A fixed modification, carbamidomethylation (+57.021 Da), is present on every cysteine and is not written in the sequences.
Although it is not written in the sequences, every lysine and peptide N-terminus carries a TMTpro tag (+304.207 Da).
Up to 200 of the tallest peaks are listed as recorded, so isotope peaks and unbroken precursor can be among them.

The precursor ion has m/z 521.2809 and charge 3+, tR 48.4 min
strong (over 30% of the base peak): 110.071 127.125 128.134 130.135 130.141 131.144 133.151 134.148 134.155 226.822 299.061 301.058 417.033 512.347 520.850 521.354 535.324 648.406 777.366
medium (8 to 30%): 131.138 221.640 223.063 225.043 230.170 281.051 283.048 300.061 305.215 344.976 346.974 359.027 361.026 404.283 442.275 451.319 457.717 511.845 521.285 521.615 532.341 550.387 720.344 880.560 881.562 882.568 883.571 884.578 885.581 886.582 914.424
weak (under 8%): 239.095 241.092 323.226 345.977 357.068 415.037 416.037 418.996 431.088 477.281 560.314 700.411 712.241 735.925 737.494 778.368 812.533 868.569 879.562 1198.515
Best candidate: VMLHGCTIGNR (confident, 99%)
PTMs: only the fixed ones; Molecular formula: C59[13C]7H113N19[15N]2O18S2; Calculated mass: 1560.8189 Da; Precursor error: +1.2 ppm; Intensity explained: 40%; Observed mass: 1560.821 Da; Residues whose order the peaks leave open: T7-R11
Interpreted peaks: 110.071: immonium H | 127.125: reporter | 128.134: reporter | 130.135: reporter | 130.141: reporter | 131.138: reporter | 131.144: reporter | 133.151: reporter | 134.148: reporter | 134.155: reporter | 305.215: intact tag | 404.283: b1 | 457.717: y8²⁺ | 535.324: b2 | 560.314: y5 | 648.406: b3 | 720.344: y6 | 777.366: y7 | 778.368: y7 M+1 | 914.424: y8

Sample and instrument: Proteolysis: trypsin. Run on Orbitrap Fusion Lumos.